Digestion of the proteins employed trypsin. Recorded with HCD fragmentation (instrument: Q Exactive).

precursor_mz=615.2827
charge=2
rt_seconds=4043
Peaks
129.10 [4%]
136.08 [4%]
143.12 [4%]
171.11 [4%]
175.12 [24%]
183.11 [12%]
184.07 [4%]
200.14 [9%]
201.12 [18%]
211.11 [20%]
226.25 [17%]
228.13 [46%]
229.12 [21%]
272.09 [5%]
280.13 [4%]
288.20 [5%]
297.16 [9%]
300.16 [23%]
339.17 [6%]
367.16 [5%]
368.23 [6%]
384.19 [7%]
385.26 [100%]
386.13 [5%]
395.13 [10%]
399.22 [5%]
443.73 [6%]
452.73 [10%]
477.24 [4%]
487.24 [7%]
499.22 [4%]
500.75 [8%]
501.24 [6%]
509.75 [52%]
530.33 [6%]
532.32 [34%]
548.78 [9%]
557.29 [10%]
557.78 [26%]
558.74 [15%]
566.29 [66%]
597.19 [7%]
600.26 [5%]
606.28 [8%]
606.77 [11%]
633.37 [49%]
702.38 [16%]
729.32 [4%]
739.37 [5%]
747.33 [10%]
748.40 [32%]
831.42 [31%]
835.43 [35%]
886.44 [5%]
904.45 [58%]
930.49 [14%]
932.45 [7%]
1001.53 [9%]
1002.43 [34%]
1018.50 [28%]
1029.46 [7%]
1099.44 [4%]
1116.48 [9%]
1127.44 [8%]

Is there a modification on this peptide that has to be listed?
Yes. To be listed: phosphorylation on S3.

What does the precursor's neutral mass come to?
Using (m/z − 1.00728) × 2, the mass is 1228.551 Da.

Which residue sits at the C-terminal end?
Arginine (R)

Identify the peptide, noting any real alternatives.
LNS(ph)SDTFPLR
Confidence: 99%
Other possibilities: none

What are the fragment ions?
- 175.12: y1
- 200.14: a2
- 211.11: b2-NH3
- 228.13: b2
- 288.20: y2
- 297.16: b3-H3PO4
- 368.23: y3-NH3
- 384.19: b4-H3PO4
- 385.26: y3
- 395.13: b3
- 452.73: y8-H3PO4(2+)
- 499.22: b5-H3PO4
- 509.75: y9-H3PO4(2+)
- 532.32: y4
- 558.74: y9(2+)
- 566.29: prec-H3PO4(2+)
- 597.19: b5
- 600.26: b6-H3PO4
- 606.28: prec-H2O(2+)
- 606.77: prec-NH3(2+)
- 633.37: y5
- 747.33: b7-H3PO4
- 748.40: y6
- 835.43: y7
- 904.45: y8-H3PO4
- 1002.43: y8
- 1018.50: y9-H3PO4
- 1099.44: y9-NH3
- 1116.48: y9

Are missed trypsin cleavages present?
None present.

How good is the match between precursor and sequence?
The calculated value is m/z 615.2817, and the resulting error is +1.6 ppm.